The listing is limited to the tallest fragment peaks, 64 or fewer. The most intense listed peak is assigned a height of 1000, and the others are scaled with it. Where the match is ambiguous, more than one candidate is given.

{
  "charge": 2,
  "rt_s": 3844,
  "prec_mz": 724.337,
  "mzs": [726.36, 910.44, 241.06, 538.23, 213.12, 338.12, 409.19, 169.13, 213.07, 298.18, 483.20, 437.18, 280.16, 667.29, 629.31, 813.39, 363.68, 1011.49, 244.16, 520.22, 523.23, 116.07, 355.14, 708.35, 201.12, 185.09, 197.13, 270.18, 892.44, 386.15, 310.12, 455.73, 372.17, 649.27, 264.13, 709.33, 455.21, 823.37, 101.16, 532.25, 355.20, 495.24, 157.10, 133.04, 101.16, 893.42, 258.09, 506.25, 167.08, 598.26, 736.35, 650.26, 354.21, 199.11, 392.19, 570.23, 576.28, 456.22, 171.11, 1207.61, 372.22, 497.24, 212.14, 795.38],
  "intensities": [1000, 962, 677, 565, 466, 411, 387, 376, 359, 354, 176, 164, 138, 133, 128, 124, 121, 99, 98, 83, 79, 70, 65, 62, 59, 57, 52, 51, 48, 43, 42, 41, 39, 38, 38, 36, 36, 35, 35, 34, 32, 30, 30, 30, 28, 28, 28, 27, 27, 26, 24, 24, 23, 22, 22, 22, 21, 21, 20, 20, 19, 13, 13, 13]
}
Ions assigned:
244.16 → y2
532.25 → y4
629.31 → y5
726.36 → y6
363.68 → y6(2+)
813.39 → y7
910.44 → y8
455.73 → y8(2+)
1011.49 → y9
506.25 → y9(2+)
1207.61 → y11
241.06 → b2
338.12 → b3
437.18 → b4
538.23 → b5
354.21 → y3-18
355.20 → y3-17
709.33 → y6-17
795.38 → y7-18
892.44 → y8-18
893.42 → y8-17
520.22 → b5-18
213.07 → a2
310.12 → a3
409.19 → a4
157.10 → PS-28 internal
167.08 → PS-18 internal
169.13 → PV-28 internal
171.11 → TP-28 internal
185.09 → PS internal
197.13 → PV internal
199.11 → TP internal
201.12 → VT internal
258.09 → PC(cam) internal
280.16 → PVT-18 internal
298.18 → PVT internal
355.14 → PPC(cam) internal
386.15 → PC(cam)Q internal
483.20 → PPC(cam)Q internal
667.29 → PSPPC(cam)Q internal
133.04 → immonium C(cam)
Best candidate: C(pyrocam)PPVTPSPPC(cam)QPK
Assignment confidence: 75%
Not ruled out: another sequence or form (prob. 25%)
Precursor neutral mass: 1446.659 Da

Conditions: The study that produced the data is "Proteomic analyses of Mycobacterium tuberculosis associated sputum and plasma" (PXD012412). The study covers Mycobacterium tuberculosis and Homo sapiens. Recorded for this sample: extract: FASP tryptic digest. Proteins were proteolysed with trypsin. The instrument in this experiment was Q Exactive; ions were fragmented by HCD.